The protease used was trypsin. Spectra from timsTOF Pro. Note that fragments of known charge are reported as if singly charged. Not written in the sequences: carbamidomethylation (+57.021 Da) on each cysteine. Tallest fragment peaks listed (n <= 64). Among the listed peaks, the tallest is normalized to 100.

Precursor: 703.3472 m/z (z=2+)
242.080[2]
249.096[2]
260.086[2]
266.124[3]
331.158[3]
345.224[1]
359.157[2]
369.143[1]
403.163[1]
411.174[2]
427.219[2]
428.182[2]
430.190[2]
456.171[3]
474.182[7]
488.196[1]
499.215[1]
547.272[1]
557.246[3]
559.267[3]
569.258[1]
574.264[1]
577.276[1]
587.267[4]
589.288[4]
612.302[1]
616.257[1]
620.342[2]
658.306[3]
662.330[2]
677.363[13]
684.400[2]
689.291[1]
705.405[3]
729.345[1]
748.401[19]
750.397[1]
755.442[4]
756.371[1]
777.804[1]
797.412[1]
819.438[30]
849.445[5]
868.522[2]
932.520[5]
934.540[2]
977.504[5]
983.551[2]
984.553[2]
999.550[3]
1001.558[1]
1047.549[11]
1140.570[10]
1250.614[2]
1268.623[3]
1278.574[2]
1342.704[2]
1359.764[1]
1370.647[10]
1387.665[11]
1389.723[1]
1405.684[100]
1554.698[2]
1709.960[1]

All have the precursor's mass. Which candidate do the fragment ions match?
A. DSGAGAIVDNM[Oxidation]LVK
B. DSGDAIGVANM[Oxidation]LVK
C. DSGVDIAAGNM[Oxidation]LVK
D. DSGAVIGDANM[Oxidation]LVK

C = DSGVDIAAGNM[Oxidation]LVK. Series b and y, matched ions: 2 for A, 3 for B, 12 for C and 3 for D.

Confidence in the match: good
What each peak is: 242.080 b3-H2O; 260.086 b3; 331.158 a4; 359.157 b4; 456.171 b5-H2O; 474.182 b5; 559.267 a6; 569.258 b6-H2O; 587.267 b6; 620.342 y5; 658.306 b7; 677.363 y6; 684.400 y7-CH4SO; 729.345 b8; 748.401 y7; 755.442 y8-CH4SO; 819.438 y8; 868.522 y9-CH4SO; 932.520 y9; 983.551 y10-CH4SO; 984.553 y10-CH4SO isotope; 1047.549 y10